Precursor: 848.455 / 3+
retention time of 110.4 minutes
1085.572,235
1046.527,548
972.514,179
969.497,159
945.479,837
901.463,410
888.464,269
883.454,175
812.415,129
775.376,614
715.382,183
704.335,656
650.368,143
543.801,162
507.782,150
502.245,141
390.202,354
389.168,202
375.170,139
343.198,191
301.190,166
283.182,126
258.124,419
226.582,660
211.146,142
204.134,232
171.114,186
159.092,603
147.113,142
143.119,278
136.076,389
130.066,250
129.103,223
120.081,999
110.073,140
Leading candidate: WAMLGTLGAIAVEALTGIAWQDAGK (99%)
PTMs: none | Chemical formula: C116H183N29O33S | Neutral mass: 2542.343 Da | Residues whose order the peaks leave open: W1-A2, G5-A9, I10-A11, V12-L15, W20-Q21, D22-A23
Peak annotations:
129.103,y1-H2O
143.119,int(LG-CO)
147.113,y1
159.092,imm W
171.114,int(LG)
204.134,y2
258.124,b2
343.198,int(TLGA)
389.168,b3
390.202,y4
502.245,b4
704.335,y6
775.376,y7
812.415,b8-H2O
883.454,b9-H2O
888.464,y8
901.463,b9
945.479,y9
1046.527,y10
1085.572,b11

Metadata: Sampled organism(s): Arabidopsis thaliana. Sample details: strain: Col-0; genotype: wild type; treatment: 15N metabolic labelling. Digestion was done with trypsin. Mass spectrometer: Orbitrap Exploris 240. Fragmentation method: HCD.